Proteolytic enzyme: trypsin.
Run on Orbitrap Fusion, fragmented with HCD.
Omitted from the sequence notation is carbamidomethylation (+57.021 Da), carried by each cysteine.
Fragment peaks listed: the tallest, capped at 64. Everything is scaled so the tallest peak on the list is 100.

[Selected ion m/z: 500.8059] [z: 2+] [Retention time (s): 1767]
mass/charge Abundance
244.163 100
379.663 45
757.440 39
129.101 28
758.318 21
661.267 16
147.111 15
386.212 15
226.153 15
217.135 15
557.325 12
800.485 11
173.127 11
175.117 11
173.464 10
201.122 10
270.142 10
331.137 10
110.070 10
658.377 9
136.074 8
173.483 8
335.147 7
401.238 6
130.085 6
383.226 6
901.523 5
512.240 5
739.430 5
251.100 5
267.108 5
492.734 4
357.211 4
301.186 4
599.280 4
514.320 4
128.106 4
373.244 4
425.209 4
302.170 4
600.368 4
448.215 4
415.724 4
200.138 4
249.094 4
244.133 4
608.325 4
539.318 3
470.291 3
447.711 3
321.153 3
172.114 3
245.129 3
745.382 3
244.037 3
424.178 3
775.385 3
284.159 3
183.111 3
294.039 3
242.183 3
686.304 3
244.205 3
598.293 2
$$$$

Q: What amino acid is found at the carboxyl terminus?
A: Lysine, i.e. K.

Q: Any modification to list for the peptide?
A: No, there is none to report.

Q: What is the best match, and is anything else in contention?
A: VTSLIKDPK
Match confidence: 0.99

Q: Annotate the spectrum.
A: y1+ +K = 147.111 | y2+ +P = 244.163 | y5+ +IKD = 600.368 | y7+ +SL = 800.485 | y8+ +T = 901.523 | b2+ +VT = 201.122 | b4+ +SL = 401.238 | b5+ +I = 514.320 | b7+ +KD = 757.440 | y1-H2O+ = 129.101 | y1-NH3+ = 130.085 | y2-H2O+ = 226.153 | b2-H2O+ = 183.111 | b3-H2O+ = 270.142 | b4-H2O+ = 383.226 | b7-H2O+ = 739.430 | a2+ = 173.127 | a4+ = 373.244 | internal TSL-H2O = 284.159 | internal TSL = 302.170 | internal IKD = 357.211 | internal LIKD = 470.291

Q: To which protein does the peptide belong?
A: ATP synthase peripheral stalk subunit OSCP, mitochondrial (ROHU_018661, A0A498NAQ8), residues 62 to 70.